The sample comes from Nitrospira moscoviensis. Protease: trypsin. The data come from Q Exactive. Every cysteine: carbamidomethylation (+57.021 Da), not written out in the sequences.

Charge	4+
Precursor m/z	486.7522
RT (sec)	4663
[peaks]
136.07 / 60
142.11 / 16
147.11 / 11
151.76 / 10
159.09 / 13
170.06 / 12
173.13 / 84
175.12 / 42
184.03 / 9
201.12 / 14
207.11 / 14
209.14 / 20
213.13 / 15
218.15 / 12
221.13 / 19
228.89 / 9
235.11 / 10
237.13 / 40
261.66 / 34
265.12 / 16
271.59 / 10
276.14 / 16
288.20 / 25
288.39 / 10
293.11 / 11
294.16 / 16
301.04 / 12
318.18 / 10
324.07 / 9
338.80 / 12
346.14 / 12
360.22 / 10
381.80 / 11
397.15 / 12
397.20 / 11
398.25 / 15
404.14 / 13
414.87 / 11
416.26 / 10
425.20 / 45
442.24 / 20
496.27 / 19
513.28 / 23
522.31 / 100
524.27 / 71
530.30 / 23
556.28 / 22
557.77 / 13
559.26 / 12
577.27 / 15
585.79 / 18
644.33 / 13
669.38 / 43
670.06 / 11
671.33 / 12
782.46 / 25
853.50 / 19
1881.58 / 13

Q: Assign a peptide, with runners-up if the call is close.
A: HVGMVFQEYALFPHLR
Certainty: confident, 99%
Other possibilities: none

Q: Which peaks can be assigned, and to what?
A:
imm(Y) 136.07
y1 175.12
internal YA-CO 207.11
a2 209.14
y3²⁺ 213.13
internal YA 235.11
b2 237.13
y4²⁺ 261.66
internal EY-CO 265.12
y2 288.20
internal EY 293.11
b3 294.16
a4 397.20
b4 425.20
y4 522.31
b5 524.27
y5 669.38
b6 671.33
y6 782.46
y7 853.50

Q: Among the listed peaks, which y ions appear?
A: y1, y2, y3, y4, y5, y6 and y7.

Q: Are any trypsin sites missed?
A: Zero.